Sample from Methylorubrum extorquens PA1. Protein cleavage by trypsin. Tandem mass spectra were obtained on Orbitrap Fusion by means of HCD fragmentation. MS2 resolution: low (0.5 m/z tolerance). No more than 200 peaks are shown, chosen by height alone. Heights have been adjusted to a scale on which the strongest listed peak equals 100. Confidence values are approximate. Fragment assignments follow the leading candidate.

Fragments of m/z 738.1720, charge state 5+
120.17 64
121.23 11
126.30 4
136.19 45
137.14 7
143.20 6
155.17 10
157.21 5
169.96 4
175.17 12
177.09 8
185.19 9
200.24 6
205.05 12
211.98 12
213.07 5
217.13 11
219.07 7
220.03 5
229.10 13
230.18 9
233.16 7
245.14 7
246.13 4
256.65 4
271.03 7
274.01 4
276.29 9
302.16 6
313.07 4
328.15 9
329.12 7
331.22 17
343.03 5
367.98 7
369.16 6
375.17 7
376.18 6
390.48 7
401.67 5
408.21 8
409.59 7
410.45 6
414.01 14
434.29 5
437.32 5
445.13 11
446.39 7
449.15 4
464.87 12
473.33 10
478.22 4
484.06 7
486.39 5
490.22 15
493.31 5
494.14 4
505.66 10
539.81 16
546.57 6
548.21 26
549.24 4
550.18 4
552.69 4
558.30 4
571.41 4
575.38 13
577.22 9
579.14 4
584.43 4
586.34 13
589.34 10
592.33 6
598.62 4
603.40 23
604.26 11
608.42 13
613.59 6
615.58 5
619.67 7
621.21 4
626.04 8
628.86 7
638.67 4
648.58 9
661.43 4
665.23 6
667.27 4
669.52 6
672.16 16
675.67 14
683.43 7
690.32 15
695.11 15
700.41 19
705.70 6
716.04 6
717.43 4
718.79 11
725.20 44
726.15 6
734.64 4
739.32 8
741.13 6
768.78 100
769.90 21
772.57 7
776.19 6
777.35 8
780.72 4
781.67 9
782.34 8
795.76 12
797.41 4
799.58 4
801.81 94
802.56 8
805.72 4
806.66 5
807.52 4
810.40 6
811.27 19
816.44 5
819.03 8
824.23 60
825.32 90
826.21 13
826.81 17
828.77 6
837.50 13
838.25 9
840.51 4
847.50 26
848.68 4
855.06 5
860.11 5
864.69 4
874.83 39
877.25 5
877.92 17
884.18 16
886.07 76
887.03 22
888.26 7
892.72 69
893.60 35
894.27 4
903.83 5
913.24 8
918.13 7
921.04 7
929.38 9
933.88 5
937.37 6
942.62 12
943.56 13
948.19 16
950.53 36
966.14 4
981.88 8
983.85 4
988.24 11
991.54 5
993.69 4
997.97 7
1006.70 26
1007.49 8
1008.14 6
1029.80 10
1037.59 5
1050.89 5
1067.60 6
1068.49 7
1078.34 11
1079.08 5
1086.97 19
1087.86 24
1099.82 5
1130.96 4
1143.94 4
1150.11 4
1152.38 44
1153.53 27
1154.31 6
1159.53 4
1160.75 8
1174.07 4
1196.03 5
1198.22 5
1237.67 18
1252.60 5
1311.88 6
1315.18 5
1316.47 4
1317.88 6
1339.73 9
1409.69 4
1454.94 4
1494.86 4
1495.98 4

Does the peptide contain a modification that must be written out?
Yes. What should be reported: carbamidomethylation on C14.

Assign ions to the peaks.
* 175.17 = y1
* 331.22 = y2
* 446.39 = y3
* 575.38 = y4
* 824.23 = y14^2+
* 892.72 = y15^2+
* 1006.70 = y17^2+
* 1086.97 = y18^2+
* 725.20 = y18^3+
* 1152.38 = y19^2+
* 768.78 = y19^3+
* 801.81 = y20^3+
* 490.22 = b4
* 603.40 = b5
* 700.41 = b6
* 847.50 = b7
* 1067.60 = b9
* 473.33 = b4-NH3
* 586.34 = b5-NH3
* 886.07 = b15-H2O^2+
* 943.56 = b16-H2O^2+
* 825.32 = y6 or y21^3+
* 120.17 = imm F
* 136.19 = imm Y
* 604.26 = b5 13C
* 848.68 = b7 13C

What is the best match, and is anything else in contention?
FIDNIPFYGFAVMC[Carbamidomethyl]IDHPIVQDLVGHIEDRR [very high, 99%]

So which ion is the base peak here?
Peak at m/z 768.78, assigned y19^3+: the last 19 residues (MCIDHPIVQDLVGHIEDRR), charge 3+.

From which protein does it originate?
UDP-N-acetylmuramate--L-alanine ligase (murC, A9VWV4), residues 204 to 234.

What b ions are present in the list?
b4, b5, b6, b7 and b9.

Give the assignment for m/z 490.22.
The peak at m/z 490.22 belongs to b4, i.e. the first 4 residues (FIDN), charge 1+.